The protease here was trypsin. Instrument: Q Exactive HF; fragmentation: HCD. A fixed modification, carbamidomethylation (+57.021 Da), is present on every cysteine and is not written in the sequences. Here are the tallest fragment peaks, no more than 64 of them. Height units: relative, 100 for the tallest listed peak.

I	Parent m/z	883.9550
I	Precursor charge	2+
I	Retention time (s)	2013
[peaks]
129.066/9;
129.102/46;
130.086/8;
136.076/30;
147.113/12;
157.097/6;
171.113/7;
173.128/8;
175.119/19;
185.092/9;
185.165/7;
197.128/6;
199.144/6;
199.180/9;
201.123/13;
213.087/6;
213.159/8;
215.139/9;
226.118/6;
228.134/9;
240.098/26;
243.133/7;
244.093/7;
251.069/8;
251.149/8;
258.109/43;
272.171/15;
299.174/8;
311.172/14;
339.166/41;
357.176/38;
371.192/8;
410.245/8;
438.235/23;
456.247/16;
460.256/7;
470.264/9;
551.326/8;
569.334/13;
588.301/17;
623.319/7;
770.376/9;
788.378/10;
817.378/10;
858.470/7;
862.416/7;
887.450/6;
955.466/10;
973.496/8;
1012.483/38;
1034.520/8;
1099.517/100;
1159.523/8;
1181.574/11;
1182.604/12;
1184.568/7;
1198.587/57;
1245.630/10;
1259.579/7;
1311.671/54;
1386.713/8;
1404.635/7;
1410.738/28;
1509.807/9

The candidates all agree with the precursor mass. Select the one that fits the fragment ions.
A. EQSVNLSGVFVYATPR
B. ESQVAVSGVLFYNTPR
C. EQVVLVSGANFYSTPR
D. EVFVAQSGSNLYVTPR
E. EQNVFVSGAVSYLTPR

EQVVLVSGANFYSTPR, candidate C.

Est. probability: 99%
Peak labels: {"129.066": "int. GA", "136.076": "immonium Y", "175.119": "y1", "185.165": "int. VL-CO", "199.144": "int. VV", "213.159": "int. VL", "228.134": "int. QV", "240.098": "b2-H2O", "258.109": "b2", "272.171": "y2", "339.166": "b3-H2O", "357.176": "b3", "438.235": "b4-H2O", "456.247": "b4", "460.256": "y4", "551.326": "b5-H2O", "569.334": "b5", "623.319": "y5", "770.376": "y6", "955.466": "y8", "1012.483": "y9", "1099.517": "y10", "1181.574": "y11-NH3", "1198.587": "y11", "1311.671": "y12", "1410.738": "y13", "1509.807": "y14"}